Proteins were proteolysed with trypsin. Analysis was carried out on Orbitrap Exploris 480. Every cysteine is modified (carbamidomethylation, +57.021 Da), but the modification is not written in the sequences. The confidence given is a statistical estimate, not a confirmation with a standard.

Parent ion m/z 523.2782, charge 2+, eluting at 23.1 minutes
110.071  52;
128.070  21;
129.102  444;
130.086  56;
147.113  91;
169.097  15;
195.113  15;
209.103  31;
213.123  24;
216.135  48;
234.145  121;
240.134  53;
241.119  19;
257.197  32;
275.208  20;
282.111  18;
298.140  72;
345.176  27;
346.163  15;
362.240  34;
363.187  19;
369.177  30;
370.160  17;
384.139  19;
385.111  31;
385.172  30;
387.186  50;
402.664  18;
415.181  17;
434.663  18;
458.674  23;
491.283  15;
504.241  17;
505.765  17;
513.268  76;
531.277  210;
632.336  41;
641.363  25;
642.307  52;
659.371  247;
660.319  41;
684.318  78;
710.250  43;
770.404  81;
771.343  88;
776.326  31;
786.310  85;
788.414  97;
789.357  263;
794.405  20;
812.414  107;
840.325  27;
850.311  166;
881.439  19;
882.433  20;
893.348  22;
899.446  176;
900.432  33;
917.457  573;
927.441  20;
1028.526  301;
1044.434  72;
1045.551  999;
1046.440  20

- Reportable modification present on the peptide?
  No, none.

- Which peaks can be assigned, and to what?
  147.113 y1, 275.208 y2, 362.240 y3, 491.283 y4, 659.371 y6, 788.414 y7, 917.457 y8, 387.186 b3, 684.318 b6, 899.446 b8, 129.102 y1-H2O, 130.086 y1-NH3, 257.197 y2-H2O, 641.363 y6-H2O, 770.404 y7-H2O, 900.432 y8-NH3, 240.134 b2-H2O, 241.119 b2-NH3, 369.177 b3-H2O, 370.160 b3-NH3, 881.439 b8-H2O, 1045.551 precursor, 298.140 int(EPA), 345.176 int(ESK), 385.172 int(PAES), 513.268 int(PAESK)

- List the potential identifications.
  KEEPAESKK (0.99)

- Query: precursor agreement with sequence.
  The expected m/z is 523.2798, making the error -3.1 ppm.

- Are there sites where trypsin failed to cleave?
  The sequence shows 2: after K1 and K8.

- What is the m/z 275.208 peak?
  The annotation at m/z 275.208 is y2, which stands for the last 2 residues (KK), charge 1+.